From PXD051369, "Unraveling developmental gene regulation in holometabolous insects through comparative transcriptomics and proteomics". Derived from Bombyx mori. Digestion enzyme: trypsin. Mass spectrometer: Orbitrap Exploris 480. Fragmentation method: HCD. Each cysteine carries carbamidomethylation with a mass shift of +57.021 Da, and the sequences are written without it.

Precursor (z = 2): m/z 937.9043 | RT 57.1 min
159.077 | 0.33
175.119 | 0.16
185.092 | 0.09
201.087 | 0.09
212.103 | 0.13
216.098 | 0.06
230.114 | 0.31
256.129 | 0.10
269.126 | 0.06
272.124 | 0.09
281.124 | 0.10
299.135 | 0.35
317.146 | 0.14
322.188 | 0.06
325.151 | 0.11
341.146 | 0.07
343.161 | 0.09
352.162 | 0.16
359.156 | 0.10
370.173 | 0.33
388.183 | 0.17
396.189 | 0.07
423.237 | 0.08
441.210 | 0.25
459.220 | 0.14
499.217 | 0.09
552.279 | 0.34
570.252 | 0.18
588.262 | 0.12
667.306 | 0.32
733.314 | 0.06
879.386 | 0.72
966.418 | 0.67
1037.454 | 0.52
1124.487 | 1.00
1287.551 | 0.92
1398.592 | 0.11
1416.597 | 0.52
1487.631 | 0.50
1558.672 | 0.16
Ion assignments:
- y4, 552.279
- y5 +D, 667.306
- y7 +PD, 879.386
- y8 +S, 966.418
- y9 +A, 1037.454
- y10 +S, 1124.487
- y11 +Y, 1287.551
- y12 +E, 1416.597
- y13 +A, 1487.631
- y14 +A, 1558.672
- b2 +TG, 159.077
- b3 +A, 230.114
- b4 +S, 317.146
- b5 +A, 388.183
- b6 +A, 459.220
- b7 +E, 588.262
- y12-H2O, 1398.592
- b3-H2O, 212.103
- b4-H2O, 299.135
- b5-H2O, 370.173
- b6-H2O, 441.210
- b7-H2O, 570.252
- b8-H2O, 733.314
- int SP, 185.092
- int AE, 201.087
- int GAS, 216.098
- int AAE, 272.124
Matches:
1. TGASAAEYSASPDDET[Formyl]FK - high
PTMs: formylation on T16
Chemical formula: C79H115N19O34
Precursor error: +4.6 ppm
Intensity explained: 87%
Cleavages seen: 12 of 17
Protein: Peptidase M14 domain-containing protein (101740426, A0A8R2R947)
Residues: 230-247
Measured neutral mass: 1873.794 Da
Residues the ladder does not order: T1-G2, P12-D13, E15-K18